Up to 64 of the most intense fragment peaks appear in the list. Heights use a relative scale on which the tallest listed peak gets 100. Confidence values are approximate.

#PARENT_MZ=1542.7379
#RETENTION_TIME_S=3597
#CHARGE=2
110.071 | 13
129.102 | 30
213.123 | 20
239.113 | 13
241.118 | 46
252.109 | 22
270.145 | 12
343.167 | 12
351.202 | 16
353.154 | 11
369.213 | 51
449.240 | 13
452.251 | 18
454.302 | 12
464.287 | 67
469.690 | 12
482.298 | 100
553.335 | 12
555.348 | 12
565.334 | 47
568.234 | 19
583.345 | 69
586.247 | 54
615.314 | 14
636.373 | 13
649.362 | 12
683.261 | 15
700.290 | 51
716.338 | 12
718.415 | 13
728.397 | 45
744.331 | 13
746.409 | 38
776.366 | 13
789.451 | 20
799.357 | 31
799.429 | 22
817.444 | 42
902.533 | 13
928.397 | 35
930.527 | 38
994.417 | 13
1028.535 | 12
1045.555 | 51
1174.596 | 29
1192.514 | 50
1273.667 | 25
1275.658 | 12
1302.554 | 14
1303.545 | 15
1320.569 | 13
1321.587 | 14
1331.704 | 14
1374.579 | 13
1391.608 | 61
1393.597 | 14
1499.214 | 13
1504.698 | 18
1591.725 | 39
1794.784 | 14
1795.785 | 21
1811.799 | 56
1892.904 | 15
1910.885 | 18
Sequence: EDENKTM[Oxidation]DEVLASVPHVAVTEGGISIDGR - 60%
Observed mass: 3083.461 Da
Annotation: {"110.07": "imm H", "700.29": "b6-NH3", "1174.60": "y12", "1273.67": "y13", "1302.55": "b11-H2O", "1303.55": "b11-NH3", "1320.57": "b11", "1374.58": "b12-NH3", "1391.61": "b12", "1794.78": "b16-NH3", "1795.79": "b16-NH3 13C", "1811.80": "b16", "1892.90": "b17-H2O", "1910.89": "b17"}

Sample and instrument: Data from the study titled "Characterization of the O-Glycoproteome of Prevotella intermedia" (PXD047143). Taxonomy: Prevotella intermedia ATCC 25611 = DSM 20706. Prevotella intermedia was fractionated into membrane, soluble, detergent-extracted inner membrane and outer membrane vesicle samples to characterise its O-glycoproteome. Some membrane and vesicle samples were partially deglycosylated with trifluoromethanesulfonic acid. Proteins were separated by SDS-PAGE into 12 gel segments, digested and analysed by LC-MS/MS. The sample: strain: ATCC 25611. Protein cleavage by trypsin. Mass spectrometer used: Orbitrap Fusion Lumos.